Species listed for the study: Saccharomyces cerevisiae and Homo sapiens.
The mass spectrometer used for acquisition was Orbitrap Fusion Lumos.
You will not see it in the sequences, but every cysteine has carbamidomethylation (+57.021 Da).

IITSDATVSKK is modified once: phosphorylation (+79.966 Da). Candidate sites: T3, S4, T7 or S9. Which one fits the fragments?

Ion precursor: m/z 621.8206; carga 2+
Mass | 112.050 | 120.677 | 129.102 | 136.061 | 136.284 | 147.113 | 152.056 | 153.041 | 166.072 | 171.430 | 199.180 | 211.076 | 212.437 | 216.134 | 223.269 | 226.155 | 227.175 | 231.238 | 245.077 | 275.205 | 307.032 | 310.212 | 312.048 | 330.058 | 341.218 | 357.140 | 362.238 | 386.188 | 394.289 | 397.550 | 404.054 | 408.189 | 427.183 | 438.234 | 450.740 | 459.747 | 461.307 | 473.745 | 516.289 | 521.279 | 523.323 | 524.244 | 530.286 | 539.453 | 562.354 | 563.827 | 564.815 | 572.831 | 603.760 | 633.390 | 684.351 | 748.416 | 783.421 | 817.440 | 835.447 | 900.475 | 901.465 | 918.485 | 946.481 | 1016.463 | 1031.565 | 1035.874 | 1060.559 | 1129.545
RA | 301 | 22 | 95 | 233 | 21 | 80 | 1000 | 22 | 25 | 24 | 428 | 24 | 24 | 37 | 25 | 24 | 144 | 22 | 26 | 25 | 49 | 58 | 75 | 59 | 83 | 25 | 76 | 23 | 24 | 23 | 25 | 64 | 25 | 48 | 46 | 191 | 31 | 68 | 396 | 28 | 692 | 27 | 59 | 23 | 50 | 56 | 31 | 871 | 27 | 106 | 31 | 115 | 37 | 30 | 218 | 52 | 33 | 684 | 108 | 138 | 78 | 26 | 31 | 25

With the modification on T3 there is a fit to b3 at 408.189 and y8 at 835.447; with it on S4 there is not. There is a fit between y6 at 633.390, y7 at 748.416 and y8 at 835.447 and T3, and none between y6 at 633.390, y7 at 748.416 and y8 at 835.447 and T7. T3, not S9, is consistent with y6 at 633.390, y7 at 748.416 and y8 at 835.447. Site: T3. Peptide: IIT[Phospho]SDATVSKK.

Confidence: confident
Fragment matches: 147.113 (y1), 275.205 (y2), 362.238 (y3), 461.307 (y4), 562.354 (y5), 633.390 (y6), 748.416 (y7), 835.447 (y8), 1016.463 (y9), 1129.545 (y10), 227.175 (b2), 408.189 (b3), 129.102 (y1-H2O), 817.440 (y8-H2O), 918.485 (y9-H3PO4), 459.747 (y9-H3PO4²⁺), 1031.565 (y10-H3PO4), 516.289 (y10-H3PO4²⁺), 310.212 (b3-H3PO4), 684.351 (b7-H3PO4), 783.421 (b8-H3PO4), 199.180 (a2), 572.831 (prec-H3PO4²⁺), 216.134 (int(SK))